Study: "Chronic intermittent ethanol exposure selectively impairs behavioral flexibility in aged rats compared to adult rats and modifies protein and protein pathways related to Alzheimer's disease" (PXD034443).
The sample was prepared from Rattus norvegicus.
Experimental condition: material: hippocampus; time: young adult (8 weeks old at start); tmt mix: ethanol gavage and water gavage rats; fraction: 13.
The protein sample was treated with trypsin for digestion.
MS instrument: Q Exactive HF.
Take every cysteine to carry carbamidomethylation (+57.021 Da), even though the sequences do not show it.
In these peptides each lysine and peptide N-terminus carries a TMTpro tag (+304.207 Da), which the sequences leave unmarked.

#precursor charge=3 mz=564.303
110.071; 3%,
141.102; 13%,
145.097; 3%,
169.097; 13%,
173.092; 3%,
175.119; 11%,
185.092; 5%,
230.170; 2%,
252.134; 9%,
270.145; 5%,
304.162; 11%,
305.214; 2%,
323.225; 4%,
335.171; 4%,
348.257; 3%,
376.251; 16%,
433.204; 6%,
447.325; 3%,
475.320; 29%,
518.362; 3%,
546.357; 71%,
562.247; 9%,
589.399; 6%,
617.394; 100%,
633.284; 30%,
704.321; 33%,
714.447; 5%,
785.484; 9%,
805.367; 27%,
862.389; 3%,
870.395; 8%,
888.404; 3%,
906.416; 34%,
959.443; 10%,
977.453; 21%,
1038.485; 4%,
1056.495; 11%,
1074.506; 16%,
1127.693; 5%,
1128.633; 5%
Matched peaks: y1 175.119, y2 304.162, y3 433.204, y4 562.247, y5 633.284, y6 704.321, y7 805.367, y8 906.416, y9 977.453, y10 1074.506, b1 376.251, b2 475.320, b3 546.357, b4 617.394, b5 714.447, b6 785.484, y8-18 888.404, y9-18 959.443, y10-18 1056.495, a1 348.257, a2 447.325, a3 518.362, a4 589.399, int. AP-28 141.102, int. AT-28 145.097, int. AP 169.097, int. AT 173.092, int. PAT-18 252.134, int. PAT 270.145, tag ion 305.214
First choice: AVAAPATTAAEEER
Probability: 0.99
Elemental formula: C65[13C]7H120N18[15N]2O26 | Calculated monoisotopic mass: 1689.8858 Da | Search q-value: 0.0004 | Protein: Large neutral amino acids transporter small subunit 1 (Slc7a5, Q63016) | Residues: 10-23